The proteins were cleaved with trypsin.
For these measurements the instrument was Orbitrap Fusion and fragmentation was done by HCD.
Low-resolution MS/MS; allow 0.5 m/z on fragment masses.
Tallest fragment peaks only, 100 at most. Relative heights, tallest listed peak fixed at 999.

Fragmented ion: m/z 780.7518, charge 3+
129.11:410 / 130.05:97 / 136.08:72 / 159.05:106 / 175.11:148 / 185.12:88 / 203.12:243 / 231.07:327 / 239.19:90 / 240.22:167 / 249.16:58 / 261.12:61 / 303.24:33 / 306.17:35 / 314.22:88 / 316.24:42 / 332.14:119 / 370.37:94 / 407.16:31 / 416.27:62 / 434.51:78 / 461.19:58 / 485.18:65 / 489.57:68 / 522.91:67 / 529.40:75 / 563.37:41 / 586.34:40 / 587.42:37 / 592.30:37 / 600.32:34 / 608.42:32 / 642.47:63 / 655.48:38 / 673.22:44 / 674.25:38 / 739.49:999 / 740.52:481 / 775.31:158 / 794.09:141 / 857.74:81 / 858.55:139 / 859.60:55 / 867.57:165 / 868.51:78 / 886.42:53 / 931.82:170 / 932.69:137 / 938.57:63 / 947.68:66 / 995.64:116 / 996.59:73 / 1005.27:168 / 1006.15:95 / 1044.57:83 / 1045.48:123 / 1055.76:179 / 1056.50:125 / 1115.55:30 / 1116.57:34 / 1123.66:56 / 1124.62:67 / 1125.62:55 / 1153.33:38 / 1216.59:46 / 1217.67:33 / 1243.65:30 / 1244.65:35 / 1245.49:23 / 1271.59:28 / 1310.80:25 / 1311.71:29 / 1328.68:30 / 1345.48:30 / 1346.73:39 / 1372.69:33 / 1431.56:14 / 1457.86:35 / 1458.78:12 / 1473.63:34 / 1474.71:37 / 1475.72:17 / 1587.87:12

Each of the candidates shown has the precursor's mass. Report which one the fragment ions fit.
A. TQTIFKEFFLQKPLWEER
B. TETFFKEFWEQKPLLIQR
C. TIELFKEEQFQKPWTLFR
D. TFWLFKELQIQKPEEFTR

Pick B, TETFFKEFWEQKPLLIQR. Counting the matched b and y ions gives 7 for A, 26 for B, 4 for C and 2 for D.

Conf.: firm, 99%
Fragment ions: 739.49 = y6 | 740.52 = y6 isotope | 231.07 = b2 | 203.12 = a2 | 1055.76 = y16 2+ | 931.82 = y14 2+ | 1005.27 = y15 2+ | 240.22 = b4 2+ | 867.57 = y7 | 175.11 = y1 | 794.09 = y12 2+ | 332.14 = b3 | 995.64 = y8 | 159.05 = immonium W | 370.37 = y6 2+ | 857.74 = y13 2+ | 868.51 = y7 isotope | 529.40 = y4 | 996.59 = y8 isotope | 1124.62 = y9 | 642.47 = y5 | 416.27 = y3 | 461.19 = b4-H2O | 1125.62 = y9 isotope | 1216.59 = b9 | 673.22 = b10 2+ | 1474.71 = b11 isotope | 1457.86 = y11 | 1473.63 = b11 | 1217.67 = b9 isotope | 303.24 = y2 | 1345.48 = b10 | 1310.80 = y10 | 1458.78 = y11 isotope